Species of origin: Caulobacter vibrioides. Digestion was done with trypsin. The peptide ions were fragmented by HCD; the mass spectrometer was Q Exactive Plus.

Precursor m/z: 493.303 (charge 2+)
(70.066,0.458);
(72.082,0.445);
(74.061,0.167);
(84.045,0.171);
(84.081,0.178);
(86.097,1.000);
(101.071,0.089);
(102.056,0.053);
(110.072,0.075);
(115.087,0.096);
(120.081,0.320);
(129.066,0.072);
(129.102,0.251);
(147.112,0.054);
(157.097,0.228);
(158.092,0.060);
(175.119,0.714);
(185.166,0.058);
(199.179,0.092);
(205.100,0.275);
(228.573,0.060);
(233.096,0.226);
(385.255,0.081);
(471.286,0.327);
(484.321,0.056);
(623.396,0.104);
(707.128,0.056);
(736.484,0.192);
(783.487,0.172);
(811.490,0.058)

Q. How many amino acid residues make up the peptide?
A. The peptide is 8 residues long.

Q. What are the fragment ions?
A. [(175.119, "y1 +R"), (385.255, "y3 +PL"), (484.321, "y4 +V"), (233.096, "b2 +TM"), (811.490, "b7"), (158.092, "y1-NH3"), (623.396, "y5-NH3"), (736.484, "y6-NH3"), (74.061, "a1"), (205.100, "a2"), (783.487, "a7"), (70.066, "immonium P"), (72.082, "immonium V"), (86.097, "immonium L/I")]

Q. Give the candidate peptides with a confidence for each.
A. TMIRVPLR
Assignment confidence: 99%

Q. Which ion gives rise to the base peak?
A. m/z 86.097 = immonium L/I; the immonium ion of leucine or isoleucine.

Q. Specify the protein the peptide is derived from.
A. Small ribosomal subunit protein uS5 (rpsE, B8H4F1), residues 90 to 97.

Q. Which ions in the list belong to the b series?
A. b2 and b7.

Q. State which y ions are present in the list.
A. y1, y3 and y4.